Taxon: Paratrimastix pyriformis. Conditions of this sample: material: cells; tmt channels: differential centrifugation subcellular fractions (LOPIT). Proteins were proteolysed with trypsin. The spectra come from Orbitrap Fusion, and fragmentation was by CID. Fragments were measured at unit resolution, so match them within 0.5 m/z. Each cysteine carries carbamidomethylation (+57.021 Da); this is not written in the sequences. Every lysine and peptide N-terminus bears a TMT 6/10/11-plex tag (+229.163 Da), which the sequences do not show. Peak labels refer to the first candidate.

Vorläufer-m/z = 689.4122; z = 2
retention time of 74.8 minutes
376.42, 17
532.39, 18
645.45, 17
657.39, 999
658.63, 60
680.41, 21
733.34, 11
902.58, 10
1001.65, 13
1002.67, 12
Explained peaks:
ion	m/z
y3 +GVK	532.39
b4	733.34
precursor-H2O²⁺	680.41
Possible peptides:
#1 M[Oxidation]VQELGVK (90%)
Modified residues: oxidation on M1
Formula: C55[13C]8H110N12[15N]2O17S
Mass error: -0.3 ppm
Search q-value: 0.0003
Measured neutral mass: 1376.810 Da